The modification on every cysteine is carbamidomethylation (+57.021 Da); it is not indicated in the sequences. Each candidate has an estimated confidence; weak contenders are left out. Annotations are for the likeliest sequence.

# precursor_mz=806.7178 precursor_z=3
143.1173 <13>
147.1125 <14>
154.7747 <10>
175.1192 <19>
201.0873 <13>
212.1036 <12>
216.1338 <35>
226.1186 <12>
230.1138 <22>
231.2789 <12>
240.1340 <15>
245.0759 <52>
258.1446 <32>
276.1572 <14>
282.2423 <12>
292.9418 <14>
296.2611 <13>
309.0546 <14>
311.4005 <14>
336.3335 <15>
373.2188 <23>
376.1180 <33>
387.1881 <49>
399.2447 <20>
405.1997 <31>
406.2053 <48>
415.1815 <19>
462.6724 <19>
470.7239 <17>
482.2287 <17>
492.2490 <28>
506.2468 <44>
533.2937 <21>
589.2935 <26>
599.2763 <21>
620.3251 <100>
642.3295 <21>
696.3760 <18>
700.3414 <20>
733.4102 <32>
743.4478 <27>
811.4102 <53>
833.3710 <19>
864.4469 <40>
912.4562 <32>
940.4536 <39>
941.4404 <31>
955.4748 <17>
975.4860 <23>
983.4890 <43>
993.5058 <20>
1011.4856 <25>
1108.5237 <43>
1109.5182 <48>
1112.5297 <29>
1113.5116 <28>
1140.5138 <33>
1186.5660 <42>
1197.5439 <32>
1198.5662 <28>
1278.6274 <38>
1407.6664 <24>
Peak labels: y(1) at 147.1125 | y(2) at 276.1572 | y(3) at 405.1997 | y(4) at 533.2937 | y(5) at 620.3251 | y(6) at 733.4102 | y(7) at 864.4469 | y(8) at 993.5058 | y(9) at 1108.5237 | y(11) at 1278.6274 | y(12) at 1407.6664 | b(3) at 399.2447 | b(6) at 696.3760 | b(7) at 811.4102 | b(7)^2 at 406.2053 | b(8) at 940.4536 | b(8)^2 at 470.7239 | b(9) at 1011.4856 | b(9)^2 at 506.2468 | b(10) at 1140.5138 | b(11) at 1197.5439 | b(11)^2 at 599.2763 | y(2)-H2O at 258.1446 | y(3)-H2O at 387.1881 | y(8)-H2O at 975.4860 | b(2)-NH3 at 226.1186 | a(8) at 912.4562 | a(9) at 983.4890 | a(10) at 1112.5297 | int(AE) at 201.0873 | int(SK) at 216.1338 | int(ED) at 245.0759 | int(DEM) at 376.1180 | int(EGLD) at 415.1815 | y(9) M+1 at 1109.5182
Peptide candidates:
1. NKRPAEDEAEGLDEMISKEEK, almost certain
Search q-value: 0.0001; Stretches of unproven order: N1-R3, P4-E6

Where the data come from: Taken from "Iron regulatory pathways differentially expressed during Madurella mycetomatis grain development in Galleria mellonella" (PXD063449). Sampled organism(s): Madurella mycetomatis. Enzyme used for proteolysis: trypsin. Run on Q Exactive, fragmented with HCD.